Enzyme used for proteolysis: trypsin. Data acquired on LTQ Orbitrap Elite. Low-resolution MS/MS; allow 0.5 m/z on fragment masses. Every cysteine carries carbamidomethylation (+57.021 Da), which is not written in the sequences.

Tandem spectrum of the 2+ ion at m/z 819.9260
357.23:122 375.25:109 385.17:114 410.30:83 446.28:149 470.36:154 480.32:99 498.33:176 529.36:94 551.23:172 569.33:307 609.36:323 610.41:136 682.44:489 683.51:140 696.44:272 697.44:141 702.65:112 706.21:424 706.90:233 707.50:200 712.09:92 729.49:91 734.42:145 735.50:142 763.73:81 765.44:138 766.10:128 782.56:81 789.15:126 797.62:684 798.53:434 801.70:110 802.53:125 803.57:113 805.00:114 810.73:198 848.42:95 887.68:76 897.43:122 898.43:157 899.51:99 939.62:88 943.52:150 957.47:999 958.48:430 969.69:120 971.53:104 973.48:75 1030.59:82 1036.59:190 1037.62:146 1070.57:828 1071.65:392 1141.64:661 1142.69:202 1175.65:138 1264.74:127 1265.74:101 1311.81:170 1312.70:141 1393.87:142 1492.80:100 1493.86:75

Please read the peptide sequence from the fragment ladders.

The neutral mass of the precursor (m/z 819.9260, 2+) is 1637.837 Da.

Starting from water plus a proton (19.018), the y series reads from the C-terminus:
y? 375.25: +356.23 = a stretch of undetermined residues
y? 446.28: +71.03 = A
y? 609.36: +163.08 = Y
y? 696.44: +87.08 = S
y? 797.62: +101.18 = T
y? 957.47: +159.85 = C(+57.02)
y? 1070.57: +113.10 = L/I
y? 1141.64: +71.07 = A
y? 1311.81: +170.17 = a gap that may be A + V, or G + L/I (this step gives no order)
MH+ exceeds the last y ion by 327.03, corresponding to a stretch of undetermined residues

Reading the b ions from the N-terminus, with a proton (1.007) as the start:
b? 385.17: +384.16 = a stretch of undetermined residues
b? 498.33: +113.16 = L/I
b? 569.33: +71.00 = A
b? 682.44: +113.11 = L/I
b? 943.52: +261.08 = a gap that may be C(+57.02) + T, or F + N, or M(+15.99) + N (this step gives no order)
b? 1030.59: +87.07 = S
b? 1264.74: +234.15 = a gap that may be A + Y, or F + S, or H + P, or M(+15.99) + S (this step gives no order)
b? 1492.80: +228.06 = a gap that may be D + L/I, or E + V, or M + P, or N + N (this step gives no order)
The last b ion falls 128.03 short of MH+ minus water, which corresponds to K/Q

Given the precursor mass, the b ion at 385.17 and the y ion at 1311.81 break bonds that are 57.13 apart: G

The steps fix [gap 327.03]GLALCTSYA[gap 228.06](K/Q), where a mass stands for residues that they leave open. Read L as L or I.

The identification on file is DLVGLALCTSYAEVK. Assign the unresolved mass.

- DLV: calculated 327.179, observed 327.03
- EV: calculated 228.111, observed 228.06
The peptide's calculated mass is 1637.833 Da.

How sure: 99%
Explained peaks:
357.23 a4 or y3-18
375.25 y3
385.17 b4
446.28 y4
470.36 a5
480.32 b5-18
498.33 b5
569.33 b6
609.36 y5
610.41 y5 13C
682.44 b7
683.51 b7 13C
696.44 y6
697.44 y6 13C
706.21 y13^2
797.62 y7
798.53 y7 13C
943.52 b9
957.47 y8
958.48 y8 13C
1030.59 b10
1070.57 y9
1071.65 y9 13C
1141.64 y10
1142.69 y10 13C
1175.65 b11-18
1264.74 b12
1265.74 b12 13C
1311.81 y12
1312.70 y12 13C
1492.80 b14
1493.86 b14 13C